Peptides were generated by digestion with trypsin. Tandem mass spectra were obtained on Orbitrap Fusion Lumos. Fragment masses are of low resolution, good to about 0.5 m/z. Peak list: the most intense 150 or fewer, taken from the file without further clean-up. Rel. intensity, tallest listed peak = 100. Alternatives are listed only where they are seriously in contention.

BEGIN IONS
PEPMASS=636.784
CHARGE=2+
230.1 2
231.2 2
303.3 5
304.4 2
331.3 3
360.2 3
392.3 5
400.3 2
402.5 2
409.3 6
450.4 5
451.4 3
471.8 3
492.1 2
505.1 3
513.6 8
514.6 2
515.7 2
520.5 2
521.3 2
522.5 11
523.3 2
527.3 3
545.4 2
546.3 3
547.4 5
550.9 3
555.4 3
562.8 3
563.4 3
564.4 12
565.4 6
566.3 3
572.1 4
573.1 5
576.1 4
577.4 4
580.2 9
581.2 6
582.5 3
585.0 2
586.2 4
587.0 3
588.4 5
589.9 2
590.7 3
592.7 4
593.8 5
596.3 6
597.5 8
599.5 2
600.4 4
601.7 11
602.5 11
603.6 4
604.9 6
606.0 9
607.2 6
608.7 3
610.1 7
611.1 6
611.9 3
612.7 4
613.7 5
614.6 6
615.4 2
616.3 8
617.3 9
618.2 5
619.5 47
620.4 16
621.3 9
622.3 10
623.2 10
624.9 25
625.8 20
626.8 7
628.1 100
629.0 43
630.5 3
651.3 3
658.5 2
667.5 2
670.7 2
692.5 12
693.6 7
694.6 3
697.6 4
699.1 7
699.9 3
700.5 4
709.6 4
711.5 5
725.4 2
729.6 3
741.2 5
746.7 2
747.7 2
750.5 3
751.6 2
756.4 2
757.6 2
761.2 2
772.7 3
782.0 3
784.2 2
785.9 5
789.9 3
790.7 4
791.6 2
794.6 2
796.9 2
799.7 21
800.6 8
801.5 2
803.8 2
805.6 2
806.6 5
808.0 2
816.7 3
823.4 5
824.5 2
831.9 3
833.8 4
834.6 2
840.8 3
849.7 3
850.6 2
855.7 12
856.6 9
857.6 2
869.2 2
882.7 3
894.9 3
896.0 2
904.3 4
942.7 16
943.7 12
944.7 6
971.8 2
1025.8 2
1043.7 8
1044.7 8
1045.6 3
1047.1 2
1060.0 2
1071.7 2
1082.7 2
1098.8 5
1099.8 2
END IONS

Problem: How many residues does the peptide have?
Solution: Its length is 10 residues.

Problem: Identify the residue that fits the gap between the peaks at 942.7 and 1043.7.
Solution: The step is 101.0; threonine (T) has residue mass 101.0 and matches it.

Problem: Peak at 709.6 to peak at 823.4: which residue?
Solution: That is a gap of 113.8, so it matches asparagine (N) (residue mass 114.0).

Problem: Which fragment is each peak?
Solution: y(3)+ +FQR at 450.4, y(4)+ +N at 564.4, y(6)+ +YQ at 855.7, y(7)+ +S at 942.7, y(8)+ +T at 1043.7, y(8)++ at 522.5, y(9)++ +D at 580.2, b(3)+ +NDT at 331.3, b(6)+ +SYQ at 709.6, b(7)+ +N at 823.4, b(9)+ +FQ at 1098.8, y(8)-H2O++ at 513.6, b(4)-H2O+ at 400.3, b(5)-H2O+ at 563.4, y(5)+ or b(6)-NH3+ at 692.5, parent-H2O++ at 628.1, b(7)+ M+1 at 824.5, y(7)+ M+1 at 943.7, b(9)+ M+1 at 1099.8

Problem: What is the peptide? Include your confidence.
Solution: NDTSYQNFQR, 0.99

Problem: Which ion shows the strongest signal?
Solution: m/z 628.1 is identified as parent-H2O++, representing the whole peptide after loss of water.

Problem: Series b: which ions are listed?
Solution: b3, b6, b7 and b9.